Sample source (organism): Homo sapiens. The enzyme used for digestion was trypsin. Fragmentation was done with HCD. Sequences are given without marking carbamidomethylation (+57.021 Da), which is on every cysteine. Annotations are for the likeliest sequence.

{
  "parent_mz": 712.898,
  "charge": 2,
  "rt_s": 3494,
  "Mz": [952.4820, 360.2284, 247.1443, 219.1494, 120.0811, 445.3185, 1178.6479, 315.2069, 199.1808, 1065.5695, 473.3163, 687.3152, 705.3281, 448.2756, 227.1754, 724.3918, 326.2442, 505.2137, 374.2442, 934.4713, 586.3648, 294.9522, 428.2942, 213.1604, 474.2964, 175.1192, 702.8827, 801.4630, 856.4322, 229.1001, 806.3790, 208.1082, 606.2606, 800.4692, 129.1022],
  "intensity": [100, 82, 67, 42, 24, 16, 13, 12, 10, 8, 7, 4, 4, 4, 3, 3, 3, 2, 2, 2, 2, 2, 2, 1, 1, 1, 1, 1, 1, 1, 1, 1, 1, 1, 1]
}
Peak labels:
448.2756,y4
724.3918,y6 +FE
952.4820,y8 +PM
1065.5695,y9 +I
1178.6479,y10 +L
247.1443,b2 +FV
360.2284,b3 +L
473.3163,b4 +I
129.1022,y1-H2O
934.4713,y8-H2O
219.1494,a2
445.3185,a4
199.1808,int(LI-CO)
213.1604,int(VL)
227.1754,int(LI)
229.1001,int(PM)
326.2442,int(VLI)
505.2137,int(PMFE)
606.2606,int(PMFET)
705.3281,int(PMFETV)
120.0811,immonium F
Potential peptides:
1. FVLIPMFETVTK: probable, 90%
Chemical formula: C69H109N13O17S
Calculated mass: 1423.7785 Da
Intensity explained: 92%
Neutral mass: 1423.781 Da
Stretches of unproven order: F1-V2, P5-M6, F7-E8, T9-K12